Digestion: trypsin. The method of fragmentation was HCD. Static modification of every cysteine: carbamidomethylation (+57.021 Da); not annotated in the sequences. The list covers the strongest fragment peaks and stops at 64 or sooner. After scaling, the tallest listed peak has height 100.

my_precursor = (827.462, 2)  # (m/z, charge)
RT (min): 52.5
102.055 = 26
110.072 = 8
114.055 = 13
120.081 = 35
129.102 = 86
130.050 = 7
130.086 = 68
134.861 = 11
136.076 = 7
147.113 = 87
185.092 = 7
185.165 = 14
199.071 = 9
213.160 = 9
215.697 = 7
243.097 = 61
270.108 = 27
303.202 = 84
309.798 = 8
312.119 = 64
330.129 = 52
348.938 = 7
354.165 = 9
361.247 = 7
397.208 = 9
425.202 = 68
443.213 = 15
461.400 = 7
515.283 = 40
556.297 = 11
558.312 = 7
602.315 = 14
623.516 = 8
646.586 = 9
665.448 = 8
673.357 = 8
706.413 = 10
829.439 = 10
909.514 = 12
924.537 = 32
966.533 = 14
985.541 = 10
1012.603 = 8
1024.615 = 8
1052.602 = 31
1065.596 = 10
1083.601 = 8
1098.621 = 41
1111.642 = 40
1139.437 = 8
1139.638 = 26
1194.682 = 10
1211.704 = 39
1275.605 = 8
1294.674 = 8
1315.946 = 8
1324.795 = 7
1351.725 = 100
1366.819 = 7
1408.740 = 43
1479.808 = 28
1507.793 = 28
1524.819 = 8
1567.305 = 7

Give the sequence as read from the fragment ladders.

The precursor, m/z 827.462 with charge state 2+, has neutral mass 1652.909 Da.

Beginning at water plus a proton (19.018), read the y ions from the C-terminus:
y1 147.113: +128.095 = K
y(n) 303.202: +156.089 = a mass that would fit R, or G + V
y(n) 515.283: +212.081 = a mass that would fit D + P
y(n) 602.315: +87.032 = S
y(n) 829.439: +227.124 = a mass that would fit A + R, or L/I + N, or Q + V
y(n) 985.541: +156.102 = R
y(n) 1098.621: +113.080 = L/I
y(n) 1211.704: +113.083 = L/I
y(n) 1324.795: +113.091 = L/I
From: last y ion; to: whole peptide (MH+); difference: 329.12 = an open gap

b series, read from the N-terminus, beginning at a proton (1.007):
b1 114.055: +113.048 = A with the terminal +42.01
b2 243.097: +129.042 = E
b3 330.129: +87.032 = S
b4 443.213: +113.084 = L/I
b5 556.297: +113.084 = L/I
b(n) 924.537: +368.240 = an open gap
b(n) 1052.602: +128.065 = Q
b(n) 1139.638: +87.036 = S
b(n) 1351.725: +212.087 = a mass that would fit D + P
b(n) 1408.740: +57.015 = G
b(n) 1507.793: +99.053 = V
Remaining mass between the last b ion and MH+ - H2O: 128.11 = K

Joining the ladders at b 924.537 and y 829.439: 99.05 = V

Sequence with mass gaps: [+42.0106]-AESLLLRVQS(212.087 Da)GVK. L stands for leucine or isoleucine, which have the same mass.

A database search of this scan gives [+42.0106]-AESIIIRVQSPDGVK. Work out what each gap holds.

Gap 212.087 -> PD (212.080)
The peptide's calculated mass is 1652.910 Da.

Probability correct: 0.99
Fragment matches: 1351.725 [b12], 147.113 [y1], 129.102 [y1-H2O], 303.202 [y3], 425.202 [b4-H2O], 130.086 [y1-NH3], 312.119 [b3-H2O], 243.097 [b2], 330.129 [b3], 1408.740 [b13], 1098.621 [y10], 515.283 [y5], 1111.642 [a10], 1211.704 [y11], 924.537 [b8], 1052.602 [b9], 1479.808 [a14], 1507.793 [b14], 270.108 [internal PDG], 1139.638 [b10], 102.055 [immonium E], 443.213 [b4], 602.315 [y6], 114.055 [b1], 556.297 [b5], 985.541 [y9], 829.439 [y8], 706.413 [y13 2+], 1194.682 [y11-NH3], 1024.615 [a9], 1324.795 [y12], 185.092 [internal SP]